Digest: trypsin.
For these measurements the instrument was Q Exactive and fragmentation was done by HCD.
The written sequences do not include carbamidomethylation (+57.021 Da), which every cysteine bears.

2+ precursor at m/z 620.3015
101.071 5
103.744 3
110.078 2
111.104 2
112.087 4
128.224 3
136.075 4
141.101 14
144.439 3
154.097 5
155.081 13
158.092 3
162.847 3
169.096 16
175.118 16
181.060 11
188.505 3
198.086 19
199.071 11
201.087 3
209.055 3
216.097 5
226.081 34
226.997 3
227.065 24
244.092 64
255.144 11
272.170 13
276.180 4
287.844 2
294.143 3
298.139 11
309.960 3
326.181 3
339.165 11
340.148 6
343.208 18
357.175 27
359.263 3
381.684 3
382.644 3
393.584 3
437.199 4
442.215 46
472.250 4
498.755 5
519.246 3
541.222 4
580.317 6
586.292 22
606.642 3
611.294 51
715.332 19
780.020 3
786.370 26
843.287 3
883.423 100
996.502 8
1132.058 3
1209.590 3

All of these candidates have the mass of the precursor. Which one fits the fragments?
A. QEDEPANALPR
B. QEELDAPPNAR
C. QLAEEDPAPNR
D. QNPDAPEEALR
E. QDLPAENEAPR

Option E, QDLPAENEAPR.

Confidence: 99%
Ions assigned: y(1) at 175.118, y(2) at 272.170, y(3) at 343.208, y(4) at 472.250, y(5) at 586.292, y(6) at 715.332, y(7) at 786.370, y(8) at 883.423, y(8)^2 at 442.215, y(9) at 996.502, y(9)^2 at 498.755, b(2) at 244.092, b(3) at 357.175, y(1)-NH3 at 158.092, y(2)-NH3 at 255.144, y(3)-NH3 at 326.181, b(2)-H2O at 226.081, b(2)-NH3 at 227.065, b(3)-H2O at 339.165, b(3)-NH3 at 340.148, b(4)-NH3 at 437.199, a(1) at 101.071, a(2) at 216.097, precursor-H2O^2 at 611.294, int. PA-CO at 141.101, int. PA at 169.096, int. AE at 201.087, int. PAE at 298.139, int. PAENE at 541.222, immonium R-NH3 at 112.087